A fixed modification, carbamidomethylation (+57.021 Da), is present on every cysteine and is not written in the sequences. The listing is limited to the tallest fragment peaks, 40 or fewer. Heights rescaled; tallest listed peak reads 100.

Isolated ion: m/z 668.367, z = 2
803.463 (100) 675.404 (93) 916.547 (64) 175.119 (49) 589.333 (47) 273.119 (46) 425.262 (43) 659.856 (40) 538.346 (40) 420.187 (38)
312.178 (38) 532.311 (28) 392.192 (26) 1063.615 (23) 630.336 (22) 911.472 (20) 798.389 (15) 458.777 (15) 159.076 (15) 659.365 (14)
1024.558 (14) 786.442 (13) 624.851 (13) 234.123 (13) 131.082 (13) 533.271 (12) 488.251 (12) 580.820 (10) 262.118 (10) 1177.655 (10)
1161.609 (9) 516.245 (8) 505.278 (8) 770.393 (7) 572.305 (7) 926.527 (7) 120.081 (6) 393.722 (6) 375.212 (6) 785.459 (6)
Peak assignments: {"imm F": 120.081, "a2": 131.082, "b2": 159.076, "y1": 175.119, "int. NF-CO": 234.123, "int. NF": 262.118, "b3": 273.119, "y2": 312.178, "a4": 392.192, "y6-NH3++": 393.722, "b4": 420.187, "y3": 425.262, "y7++": 458.777, "a5": 505.278, "b5-NH3": 516.245, "y8++": 532.311, "b5": 533.271, "y4": 538.346, "b10-H2O++": 572.305, "y9-NH3++": 580.820, "y9++": 589.333, "y10++": 624.851, "prec-H2O++": 659.365, "prec-NH3++": 659.856, "y5": 675.404, "a7": 770.393, "y6-NH3": 786.442, "b7": 798.389, "y6": 803.463, "b8": 911.472, "y7": 916.547, "b9": 1024.558, "y8": 1063.615, "b10": 1161.609, "y9": 1177.655}
Best hit: SANFLQHLLHR
Chance of being right: 99%
Calculated mass: 1334.7208 Da | Explained intensity: 95% | Backbone bonds with an ion: 10 of 10

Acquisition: Experimental condition: run type: standard. Precursor fragmentation: HCD. Source: synthetic peptides.